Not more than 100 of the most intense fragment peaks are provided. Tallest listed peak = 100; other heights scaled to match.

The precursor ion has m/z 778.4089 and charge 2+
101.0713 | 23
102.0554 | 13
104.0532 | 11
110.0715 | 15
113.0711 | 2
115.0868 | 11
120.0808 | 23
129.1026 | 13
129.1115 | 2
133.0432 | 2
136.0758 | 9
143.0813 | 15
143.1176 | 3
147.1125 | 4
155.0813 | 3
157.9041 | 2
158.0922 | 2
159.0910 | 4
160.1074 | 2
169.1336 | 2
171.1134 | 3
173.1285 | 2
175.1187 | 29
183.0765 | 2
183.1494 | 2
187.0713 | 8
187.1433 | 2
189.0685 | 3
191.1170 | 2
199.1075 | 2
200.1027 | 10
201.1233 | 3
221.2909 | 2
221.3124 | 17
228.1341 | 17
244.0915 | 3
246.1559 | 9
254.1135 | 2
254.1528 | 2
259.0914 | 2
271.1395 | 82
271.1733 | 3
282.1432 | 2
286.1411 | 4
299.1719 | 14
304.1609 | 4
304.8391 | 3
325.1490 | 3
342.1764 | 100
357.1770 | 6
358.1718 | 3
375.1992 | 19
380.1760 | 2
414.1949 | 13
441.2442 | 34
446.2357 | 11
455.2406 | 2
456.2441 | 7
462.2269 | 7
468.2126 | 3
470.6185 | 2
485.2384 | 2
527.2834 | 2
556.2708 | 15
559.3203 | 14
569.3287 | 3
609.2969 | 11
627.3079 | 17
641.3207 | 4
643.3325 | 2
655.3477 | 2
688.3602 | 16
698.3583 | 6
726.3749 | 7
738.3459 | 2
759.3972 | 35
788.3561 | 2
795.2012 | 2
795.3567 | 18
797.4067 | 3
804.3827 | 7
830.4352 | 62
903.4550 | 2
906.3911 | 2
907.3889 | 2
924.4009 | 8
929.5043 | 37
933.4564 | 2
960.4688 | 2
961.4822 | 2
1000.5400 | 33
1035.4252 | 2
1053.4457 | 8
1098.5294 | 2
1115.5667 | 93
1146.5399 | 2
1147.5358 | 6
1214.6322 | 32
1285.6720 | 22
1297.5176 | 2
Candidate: (+43.01)-VQAVDAVAAELAAER
Certainty: 99%
Could also be: none
Calculated monoisotopic mass: 1554.8002 Da; Precursor error: +2.0 ppm; Matched intensity: 75%; Cleavages seen: 14 of 14; Organism: Homo sapiens; Observed mass: 1554.803 Da; Residues whose order the peaks leave open: none
Ions assigned: 101.0713 (imm Q), 102.0554 (imm E), 115.0868 (a1+), 129.1115 (imm R), 143.0813 (b1+), 143.1176 (internal AV-CO), 158.0922 (y1-NH3+), 171.1134 (internal AV), 175.1187 (y1+), 187.0713 (internal DA), 200.1027 (internal QA), 254.1135 (b2-NH3+), 271.1395 (b2+), 286.1411 (internal AVD), 299.1719 (internal QAV), 304.1609 (y2+), 325.1490 (b3-NH3+), 342.1764 (b3+), 357.1770 (internal AVDA), 358.1718 (y3-NH3+), 375.1992 (y3+), 414.1949 (internal QAVD), 441.2442 (b4+), 446.2357 (y4+), 556.2708 (b5+), 559.3203 (y5+), 609.2969 (b6-H2O+), 627.3079 (b6+), 688.3602 (y6+), 698.3583 (y14-H2O++), 726.3749 (b7+), 759.3972 (y7+), 797.4067 (b8+), 830.4352 (y8+), 929.5043 (y9+), 1000.5400 (y10+), 1115.5667 (y11+), 1214.6322 (y12+), 1285.6720 (y13+)

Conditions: Material from Homo sapiens was analysed. Recorded for this sample: material: liver tissue; method: LC-MS/MS, Q Exactive HF. The digesting enzyme was trypsin. Ions fragmented via HCD.